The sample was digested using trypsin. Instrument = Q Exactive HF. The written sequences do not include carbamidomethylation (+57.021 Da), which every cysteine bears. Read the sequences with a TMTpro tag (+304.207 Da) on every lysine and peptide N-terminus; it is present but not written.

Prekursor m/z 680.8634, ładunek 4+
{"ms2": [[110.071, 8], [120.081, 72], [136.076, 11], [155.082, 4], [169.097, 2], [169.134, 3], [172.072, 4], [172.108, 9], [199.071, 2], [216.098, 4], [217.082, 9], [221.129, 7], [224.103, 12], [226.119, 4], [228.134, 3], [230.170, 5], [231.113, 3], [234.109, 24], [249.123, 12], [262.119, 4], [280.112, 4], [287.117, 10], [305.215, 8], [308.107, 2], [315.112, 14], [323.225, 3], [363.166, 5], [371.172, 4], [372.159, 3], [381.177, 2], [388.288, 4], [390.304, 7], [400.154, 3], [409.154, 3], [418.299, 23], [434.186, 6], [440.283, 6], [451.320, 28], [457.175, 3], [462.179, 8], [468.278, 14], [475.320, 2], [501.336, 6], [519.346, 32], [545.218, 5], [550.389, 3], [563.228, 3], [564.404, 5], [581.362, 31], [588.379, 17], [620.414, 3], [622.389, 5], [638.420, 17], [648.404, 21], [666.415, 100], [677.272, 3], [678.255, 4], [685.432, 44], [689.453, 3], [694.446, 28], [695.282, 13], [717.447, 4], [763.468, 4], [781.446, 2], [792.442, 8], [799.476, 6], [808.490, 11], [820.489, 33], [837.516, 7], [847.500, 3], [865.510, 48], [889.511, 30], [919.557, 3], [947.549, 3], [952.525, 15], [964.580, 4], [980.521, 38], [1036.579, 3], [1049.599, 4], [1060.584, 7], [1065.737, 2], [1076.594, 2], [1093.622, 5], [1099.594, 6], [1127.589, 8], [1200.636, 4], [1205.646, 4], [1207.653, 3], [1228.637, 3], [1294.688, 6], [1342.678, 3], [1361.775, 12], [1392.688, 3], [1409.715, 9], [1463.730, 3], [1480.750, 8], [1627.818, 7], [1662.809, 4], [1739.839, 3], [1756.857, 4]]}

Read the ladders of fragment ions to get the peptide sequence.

A neutral mass of 2719.424 Da follows from the precursor at m/z 680.8634 with charge 4+.

Start at 19.018 (water plus a proton) and follow the y series from the C-terminus:
y1 451.320: +432.302 = K(+304.21)
y2 588.379: +137.059 = H
y3 685.432: +97.053 = P
y4 799.476: +114.044 = N
y6 1060.584: +261.108 = a gap, perhaps F + N
y7 1207.653: +147.069 = F
y8 1294.688: +87.035 = S
y9 1409.715: +115.027 = D
y10 1480.750: +71.035 = A
y11 1627.818: +147.068 = F
y12 1756.857: +129.039 = E
From the final y ion to the whole peptide (MH+): 963.57 = residues left unassigned

The b series goes from the N-terminus, and its starting value is a proton (1.007):
b1 468.278: +467.271 = Y with the terminal +304.21
b2 581.362: +113.084 = L/I
b3 694.446: +113.084 = L/I
b4 808.490: +114.044 = N
b5 865.510: +57.020 = G
b6 964.580: +99.070 = V
b7 1093.622: +129.042 = E

Result: YLLNGVEFADSF{261.108}NPHK, incomplete where a mass is shown. Read L as L or I.

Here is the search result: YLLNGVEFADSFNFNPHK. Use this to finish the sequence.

NF weighs 261.111, for the gap of 261.108.
Calculated mass 2719.426 Da; observed 2719.424 Da.

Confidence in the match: 0.99
Fragment ions:
imm(H): 110.071
imm(F): 120.081
imm(Y): 136.076
intact tag: 305.215
a1: 440.283
y1: 451.320
b1: 468.278
b2: 581.362
y2: 588.379
y3: 685.432
b3: 694.446
y4: 799.476
b4: 808.490
a5: 837.516
b5-H2O: 847.500
b5: 865.510
b6-NH3: 947.549
b6: 964.580
y6: 1060.584
b7-NH3: 1076.594
b7: 1093.622
y7: 1207.653
y8: 1294.688
y9-NH3: 1392.688
y9: 1409.715
y10-NH3: 1463.730
y10: 1480.750
y11: 1627.818
y12-NH3: 1739.839
y12: 1756.857